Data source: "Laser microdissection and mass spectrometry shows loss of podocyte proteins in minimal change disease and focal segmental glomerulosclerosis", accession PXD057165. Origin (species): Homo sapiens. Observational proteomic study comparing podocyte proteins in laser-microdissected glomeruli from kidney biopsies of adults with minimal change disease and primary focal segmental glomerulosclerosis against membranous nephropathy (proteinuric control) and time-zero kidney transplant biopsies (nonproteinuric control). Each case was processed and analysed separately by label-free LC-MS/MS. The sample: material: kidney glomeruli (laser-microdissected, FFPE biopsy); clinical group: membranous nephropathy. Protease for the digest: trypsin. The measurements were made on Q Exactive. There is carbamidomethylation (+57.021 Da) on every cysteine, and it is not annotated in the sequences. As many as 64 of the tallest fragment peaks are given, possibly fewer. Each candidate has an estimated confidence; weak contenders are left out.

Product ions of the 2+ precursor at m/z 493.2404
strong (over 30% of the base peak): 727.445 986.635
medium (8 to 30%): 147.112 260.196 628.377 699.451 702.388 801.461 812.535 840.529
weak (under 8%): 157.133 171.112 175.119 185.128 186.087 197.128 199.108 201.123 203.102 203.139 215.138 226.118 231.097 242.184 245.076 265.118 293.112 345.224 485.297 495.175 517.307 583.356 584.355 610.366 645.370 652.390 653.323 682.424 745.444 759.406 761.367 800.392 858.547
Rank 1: GQFSEVYR (probable)
PTMs: none; Precursor error: -0.3 ppm; Cleavages seen: 3 of 7; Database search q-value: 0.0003; Protein's organism: Homo sapiens
Annotated peaks:
y1 175.12
b2 186.09
y5 653.32
y6 800.39